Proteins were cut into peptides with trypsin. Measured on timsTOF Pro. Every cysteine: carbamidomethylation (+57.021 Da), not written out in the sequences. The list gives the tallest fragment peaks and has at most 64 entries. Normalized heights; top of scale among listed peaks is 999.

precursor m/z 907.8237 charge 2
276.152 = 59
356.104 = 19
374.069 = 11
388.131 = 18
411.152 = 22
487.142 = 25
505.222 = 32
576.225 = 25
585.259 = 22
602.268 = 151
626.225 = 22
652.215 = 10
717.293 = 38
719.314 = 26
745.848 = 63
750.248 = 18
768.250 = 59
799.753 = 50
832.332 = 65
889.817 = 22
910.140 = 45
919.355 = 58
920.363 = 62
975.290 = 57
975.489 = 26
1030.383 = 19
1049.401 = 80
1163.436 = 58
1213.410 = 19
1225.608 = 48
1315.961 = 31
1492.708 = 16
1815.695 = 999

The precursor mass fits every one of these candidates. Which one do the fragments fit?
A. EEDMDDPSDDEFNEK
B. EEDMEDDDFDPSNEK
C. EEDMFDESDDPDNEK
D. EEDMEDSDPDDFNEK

C, EEDMFDESDDPDNEK. Count the b and y ions that match: 1 for A, 1 for B, 7 for C and 1 for D.

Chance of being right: 99%
Labelled peaks: y2 276.152, y4 505.222, y5 602.268, y6 717.293, y7 832.332, y8 919.355, y10 1163.436, b5 652.215, y5-17 585.259, y9-18 1030.383, b3-18 356.104, b4-18 487.142, y8 M+1 920.363